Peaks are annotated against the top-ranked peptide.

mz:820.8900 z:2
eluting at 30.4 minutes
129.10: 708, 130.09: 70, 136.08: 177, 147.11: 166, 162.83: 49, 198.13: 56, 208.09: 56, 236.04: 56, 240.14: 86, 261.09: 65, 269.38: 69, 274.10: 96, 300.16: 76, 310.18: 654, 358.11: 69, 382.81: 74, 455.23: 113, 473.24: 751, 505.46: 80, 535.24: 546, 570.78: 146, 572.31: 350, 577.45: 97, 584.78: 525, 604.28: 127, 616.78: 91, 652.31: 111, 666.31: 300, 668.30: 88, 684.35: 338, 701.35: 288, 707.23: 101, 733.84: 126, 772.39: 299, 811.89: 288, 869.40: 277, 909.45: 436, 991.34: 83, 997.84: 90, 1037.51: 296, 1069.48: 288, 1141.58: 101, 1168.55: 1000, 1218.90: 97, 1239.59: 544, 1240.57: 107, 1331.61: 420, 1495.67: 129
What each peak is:
ion	m/z
y1	147.11
y2	310.18
y3	473.24
y4	572.31
y5	701.35
y6	772.39
y7	909.45
y7++	455.23
y8	1037.51
y10	1239.59
b5	604.28
b7	869.40
b9	1069.48
b9++	535.24
b10	1168.55
b10++	584.78
b11	1331.61
b11++	666.31
y1-H2O	129.10
y1-NH3	130.09
parent-H2O++	811.89
internal-AEV	300.16
Imm-Y	136.08
Leading candidate: (+43.01)-AMRAMQHAEVYYK
Confidence: high
PTMs: carbamylation on the N-terminus
Formula: C71H109N21O20S2
Monoisotopic mass: 1639.7599 Da
Cleavages seen: 9 of 12
Source protein: Protein PBDC1 (PBDC1, Q9BVG4)
Residues: 40-52
Organism: Homo sapiens
Precursor neutral mass: 1639.765 Da
Order taken from the database: A1-R3, A4-M5

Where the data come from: Biological source: Homo sapiens. Frag. method: HCD.